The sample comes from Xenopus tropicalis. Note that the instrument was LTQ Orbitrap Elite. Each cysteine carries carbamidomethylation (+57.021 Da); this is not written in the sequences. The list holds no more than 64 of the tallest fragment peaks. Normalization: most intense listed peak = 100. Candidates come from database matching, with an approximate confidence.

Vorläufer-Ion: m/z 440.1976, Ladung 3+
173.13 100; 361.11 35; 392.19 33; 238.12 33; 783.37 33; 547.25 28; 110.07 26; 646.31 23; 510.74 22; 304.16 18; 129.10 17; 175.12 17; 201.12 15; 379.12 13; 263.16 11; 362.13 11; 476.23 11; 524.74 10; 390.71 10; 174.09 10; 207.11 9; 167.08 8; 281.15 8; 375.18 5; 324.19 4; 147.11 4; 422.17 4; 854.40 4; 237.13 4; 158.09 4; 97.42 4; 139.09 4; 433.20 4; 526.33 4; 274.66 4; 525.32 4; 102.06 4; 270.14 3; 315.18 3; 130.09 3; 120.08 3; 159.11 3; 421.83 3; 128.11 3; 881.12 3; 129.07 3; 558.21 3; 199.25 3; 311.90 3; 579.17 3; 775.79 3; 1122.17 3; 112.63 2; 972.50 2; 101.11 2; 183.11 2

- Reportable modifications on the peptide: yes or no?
  Yes, it carries phosphorylation on S3.

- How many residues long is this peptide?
  It has 11 residues.

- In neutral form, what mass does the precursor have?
  It comes to 1317.571 Da, via (m/z − 1.00728) × 3.

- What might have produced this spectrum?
  SLS[+79.9663]PAHVNEER, secure

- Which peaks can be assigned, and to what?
  E immonium = 102.06 | H immonium = 110.07 | y1-NH3 = 158.09 | a2 = 173.13 | y1 = 175.12 | b2-H2O = 183.11 | b2 = 201.12 | internal-HV = 237.13 | b3-H3PO4 = 270.14 | y2 = 304.16 | y6²⁺ = 392.19 | y3 = 433.20 | y8²⁺ = 476.23 | y9-H3PO4²⁺ = 510.74 | y4 = 547.25 | y5 = 646.31 | y6 = 783.37